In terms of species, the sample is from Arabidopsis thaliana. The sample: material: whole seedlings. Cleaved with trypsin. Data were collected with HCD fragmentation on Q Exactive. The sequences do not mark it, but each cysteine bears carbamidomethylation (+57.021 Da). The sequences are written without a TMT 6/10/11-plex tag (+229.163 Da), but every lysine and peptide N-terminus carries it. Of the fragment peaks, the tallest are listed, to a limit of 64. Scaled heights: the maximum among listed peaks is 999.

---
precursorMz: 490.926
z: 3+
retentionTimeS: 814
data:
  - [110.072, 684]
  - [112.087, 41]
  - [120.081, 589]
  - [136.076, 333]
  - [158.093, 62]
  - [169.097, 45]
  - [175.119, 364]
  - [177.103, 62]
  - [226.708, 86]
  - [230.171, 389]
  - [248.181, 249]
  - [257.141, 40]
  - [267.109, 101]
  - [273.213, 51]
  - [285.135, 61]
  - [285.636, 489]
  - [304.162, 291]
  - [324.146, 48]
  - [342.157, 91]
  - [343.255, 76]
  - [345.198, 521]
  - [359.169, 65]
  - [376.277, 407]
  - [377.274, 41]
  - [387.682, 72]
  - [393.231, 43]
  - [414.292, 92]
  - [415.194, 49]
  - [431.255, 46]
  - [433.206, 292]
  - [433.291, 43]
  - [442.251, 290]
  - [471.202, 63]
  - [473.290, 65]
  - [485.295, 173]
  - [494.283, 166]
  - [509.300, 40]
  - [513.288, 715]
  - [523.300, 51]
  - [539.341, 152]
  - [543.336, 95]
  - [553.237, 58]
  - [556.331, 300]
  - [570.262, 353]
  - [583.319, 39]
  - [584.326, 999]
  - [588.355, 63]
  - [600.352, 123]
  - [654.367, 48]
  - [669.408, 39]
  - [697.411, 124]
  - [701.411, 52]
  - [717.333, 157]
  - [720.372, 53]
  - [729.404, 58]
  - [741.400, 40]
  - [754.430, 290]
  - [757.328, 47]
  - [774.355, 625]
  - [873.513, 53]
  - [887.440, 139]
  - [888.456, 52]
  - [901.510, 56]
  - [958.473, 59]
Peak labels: imm(H) = 110.072, imm(R-NH3) = 112.087, imm(F) = 120.081, y1-NH3 = 158.093, PA internal = 169.097, y1 = 175.119, cleaved tag = 230.171, FH-CO internal = 257.141, HE internal = 267.109, FH internal = 285.135, y4^2+ = 285.636, y2 = 304.162, GFH internal = 342.157, b1 = 345.198, y5^2+ = 359.169, y6^2+ = 387.682, y3-H2O = 415.194, y3 = 433.206, b2 = 442.251, GFHE internal = 471.202, a3 = 485.295, b3 = 513.288, y4-NH3 = 553.237, a4 = 556.331, y4 = 570.262, b4 = 584.326, a5 = 669.408, b5 = 697.411, y5 = 717.333, b6 = 754.430, y6-NH3 = 757.328, y6 = 774.355, y7 = 887.440, y7 isotope = 888.456, y8 = 958.473
ID: DPAALGFHEER
Confidence: very strong
Runners-up: none found
Bonds covered: 10 of 10 | Neutral mass: 1469.756 Da | Residues the ladder does not order: none